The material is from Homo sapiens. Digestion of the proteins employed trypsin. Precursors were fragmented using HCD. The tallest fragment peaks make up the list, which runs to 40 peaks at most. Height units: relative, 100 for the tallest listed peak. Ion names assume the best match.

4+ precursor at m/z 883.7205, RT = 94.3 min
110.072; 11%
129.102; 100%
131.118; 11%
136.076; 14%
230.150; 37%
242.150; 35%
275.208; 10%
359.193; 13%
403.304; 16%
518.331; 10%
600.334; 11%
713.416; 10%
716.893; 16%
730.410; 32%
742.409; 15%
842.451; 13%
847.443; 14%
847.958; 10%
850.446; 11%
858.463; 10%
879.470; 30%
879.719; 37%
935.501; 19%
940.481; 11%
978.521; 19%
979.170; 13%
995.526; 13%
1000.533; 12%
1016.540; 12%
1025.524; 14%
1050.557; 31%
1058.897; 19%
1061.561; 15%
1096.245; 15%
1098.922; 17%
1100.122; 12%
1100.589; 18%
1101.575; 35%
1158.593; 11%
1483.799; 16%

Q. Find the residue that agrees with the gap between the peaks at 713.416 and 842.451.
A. It works out to 129.035, which fits glutamate (E) (residue mass 129.043).

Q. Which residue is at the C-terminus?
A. The residue is lysine (K).

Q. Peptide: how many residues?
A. It has 30 residues.

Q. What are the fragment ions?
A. 275.208 = y2; 403.304 = y3; 518.331 = y4; 730.410 = y6; 858.463 = y7; 995.526 = y8; 1158.593 = y9; 1483.799 = y12; 742.409 = y12^2; 850.446 = y14^2; 935.501 = y16^2; 1050.557 = y18^2; 940.481 = y24^3; 1101.575 = y28^3; 230.150 = b2; 359.193 = b3; 600.334 = b5; 713.416 = b6; 842.451 = b7; 716.893 = b12^2; 129.102 = y1-H2O; 879.470 = p-NH3^4; 242.150 = int(QI); 110.072 = imm. H; 136.076 = imm. Y; 879.719 = p-NH3^4 M+1

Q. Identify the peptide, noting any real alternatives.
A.
#1 TKEQILEEFSKVTEGLTDVILYHQPDDKKK: confident

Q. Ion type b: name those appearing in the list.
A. b2, b3, b5, b6, b7 and b12.